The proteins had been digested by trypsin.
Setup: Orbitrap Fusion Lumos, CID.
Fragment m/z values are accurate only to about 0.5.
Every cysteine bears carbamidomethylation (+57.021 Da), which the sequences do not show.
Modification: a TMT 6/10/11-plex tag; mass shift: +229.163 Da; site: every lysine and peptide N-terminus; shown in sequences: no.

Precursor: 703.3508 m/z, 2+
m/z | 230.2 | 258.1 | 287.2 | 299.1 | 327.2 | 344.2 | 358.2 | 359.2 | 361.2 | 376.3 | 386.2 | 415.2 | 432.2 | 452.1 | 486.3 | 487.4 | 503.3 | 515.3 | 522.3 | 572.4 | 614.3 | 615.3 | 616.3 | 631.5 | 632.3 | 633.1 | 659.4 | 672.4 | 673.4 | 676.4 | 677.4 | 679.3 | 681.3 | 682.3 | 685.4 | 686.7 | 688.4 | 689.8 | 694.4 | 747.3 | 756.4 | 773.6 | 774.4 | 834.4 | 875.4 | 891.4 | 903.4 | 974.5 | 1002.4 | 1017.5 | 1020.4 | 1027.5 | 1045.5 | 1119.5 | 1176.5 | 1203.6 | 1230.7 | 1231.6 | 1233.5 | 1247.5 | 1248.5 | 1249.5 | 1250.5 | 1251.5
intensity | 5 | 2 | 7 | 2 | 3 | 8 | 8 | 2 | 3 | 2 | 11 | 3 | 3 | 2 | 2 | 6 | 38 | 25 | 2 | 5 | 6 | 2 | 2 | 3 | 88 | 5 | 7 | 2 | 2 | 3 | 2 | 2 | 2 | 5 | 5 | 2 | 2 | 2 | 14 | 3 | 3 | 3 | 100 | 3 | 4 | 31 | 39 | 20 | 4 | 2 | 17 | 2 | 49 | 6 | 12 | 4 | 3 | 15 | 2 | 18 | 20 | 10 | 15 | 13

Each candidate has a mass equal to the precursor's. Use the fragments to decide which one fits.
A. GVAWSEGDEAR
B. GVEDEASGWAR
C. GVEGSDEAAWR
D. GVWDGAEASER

C (GVEGSDEAAWR).

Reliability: 0.99
Peak assignments:
m/z 287.2: b(1)
m/z 344.2: y(2)-17
m/z 358.2: a(2)
m/z 361.2: y(2)
m/z 386.2: b(2)
m/z 415.2: y(3)-17
m/z 432.2: y(3)
m/z 486.3: y(4)-17
m/z 487.4: a(3)
m/z 503.3: y(4)
m/z 515.3: b(3)
m/z 572.4: b(4)
m/z 614.3: y(5)-18
m/z 632.3: y(5)
m/z 659.4: b(5)
m/z 694.4: prec-18^2
m/z 747.3: y(6)
m/z 756.4: b(6)-18
m/z 774.4: b(6)
m/z 834.4: y(7)
m/z 875.4: a(7)
m/z 891.4: y(8)
m/z 903.4: b(7)
m/z 974.5: b(8)
m/z 1002.4: y(9)-18
m/z 1017.5: a(9)
m/z 1020.4: y(9)
m/z 1027.5: b(9)-18
m/z 1045.5: b(9)
m/z 1119.5: y(10)
m/z 1203.6: a(10)
m/z 1231.6: b(10)